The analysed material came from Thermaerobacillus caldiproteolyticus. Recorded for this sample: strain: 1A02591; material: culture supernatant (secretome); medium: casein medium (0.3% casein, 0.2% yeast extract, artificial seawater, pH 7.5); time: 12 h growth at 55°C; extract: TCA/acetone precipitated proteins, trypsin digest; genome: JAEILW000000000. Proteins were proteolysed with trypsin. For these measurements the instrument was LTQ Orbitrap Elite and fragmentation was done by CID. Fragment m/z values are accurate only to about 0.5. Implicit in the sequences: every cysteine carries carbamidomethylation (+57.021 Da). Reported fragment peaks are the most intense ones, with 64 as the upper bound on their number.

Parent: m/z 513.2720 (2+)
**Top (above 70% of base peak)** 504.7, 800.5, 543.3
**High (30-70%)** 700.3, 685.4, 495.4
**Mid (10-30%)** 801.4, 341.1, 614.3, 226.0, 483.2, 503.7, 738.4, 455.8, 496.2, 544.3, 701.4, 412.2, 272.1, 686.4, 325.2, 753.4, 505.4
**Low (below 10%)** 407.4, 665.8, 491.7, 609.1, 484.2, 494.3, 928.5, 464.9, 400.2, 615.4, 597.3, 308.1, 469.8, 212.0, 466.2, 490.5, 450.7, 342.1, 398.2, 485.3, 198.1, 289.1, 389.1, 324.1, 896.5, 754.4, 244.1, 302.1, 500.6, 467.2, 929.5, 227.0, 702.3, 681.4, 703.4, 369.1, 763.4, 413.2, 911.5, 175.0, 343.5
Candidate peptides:
1. PQDAAPGTIR (confident, 99%)
Modified residues: none; Precursor error: -0.7 ppm; Matched intensity: 66%; Backbone bonds with an ion: 8 of 9; Taxon: Thermaerobacillus caldiproteolyticus; Specificity: one end was not made by the enzyme; Stretches of unproven order: P6-G7
Ion assignments: 175.0 = y1, 198.1 = a2, 226.0 = b2, 272.1 = y5^2, 324.1 = b3-NH3, 341.1 = b3, 389.1 = y3, 412.2 = b4, 413.2 = b4 M+1, 455.8 = y9-H2O^2, 466.2 = b5-NH3, 483.2 = b5, 484.2 = b5 M+1, 504.7 = precursor-H2O^2, 543.3 = y5, 544.3 = y5 M+1, 597.3 = y6-NH3, 614.3 = y6, 615.4 = y6 M+1, 685.4 = y7, 686.4 = y7 M+1, 738.4 = b8, 800.5 = y8, 801.4 = y8 M+1, 911.5 = y9-NH3, 928.5 = y9, 929.5 = y9 M+1